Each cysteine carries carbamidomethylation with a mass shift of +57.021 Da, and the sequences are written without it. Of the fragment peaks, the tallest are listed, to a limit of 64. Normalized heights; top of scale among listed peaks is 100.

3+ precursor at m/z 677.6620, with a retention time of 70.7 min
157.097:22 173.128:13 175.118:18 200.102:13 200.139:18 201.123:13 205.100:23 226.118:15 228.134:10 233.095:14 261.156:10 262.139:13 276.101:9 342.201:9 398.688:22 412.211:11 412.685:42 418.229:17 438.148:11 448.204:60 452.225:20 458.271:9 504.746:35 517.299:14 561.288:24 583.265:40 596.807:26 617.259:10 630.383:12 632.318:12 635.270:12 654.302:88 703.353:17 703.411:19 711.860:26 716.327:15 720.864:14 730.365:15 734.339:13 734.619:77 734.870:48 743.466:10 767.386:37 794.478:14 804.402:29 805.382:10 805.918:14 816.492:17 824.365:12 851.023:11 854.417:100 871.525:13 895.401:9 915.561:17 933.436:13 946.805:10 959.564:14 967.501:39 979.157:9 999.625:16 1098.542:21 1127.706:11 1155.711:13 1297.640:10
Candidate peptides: {"TMTTEAVAQMLSIAMYNR": "very high"}
Mods: none; Theoretical neutral mass: 2029.9635 Da; Precursor mass error: +0.3 ppm; Matched intensity: 35%; Protein match: Proteasome subunit beta type-1 (Prosbeta6, P40304); Protein's organism: Drosophila melanogaster
Annotation:
175.118 → y_1+
205.100 → a_2+
233.095 → b_2+
452.225 → y_3+
583.265 → y_4+
617.259 → b_6-H2O+
635.270 → b_6+
654.302 → y_5+
716.327 → b_7-H2O+
734.339 → b_7+
767.386 → y_6+
805.382 → b_8+
854.417 → y_7+
933.436 → b_9+
967.501 → y_8+
1098.542 → y_9+
1297.640 → y_11+

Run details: The sample was obtained from Drosophila melanogaster. Sample details: material: ovary; genotype: transgenic Zucchini-TurboID; treatment: bait: Zucchini-TurboID; extract: streptavidin-enriched biotinylated peptides. Peptides were produced with trypsin as the protease. Spectra were acquired by HCD fragmentation; the instrument was Orbitrap Eclipse.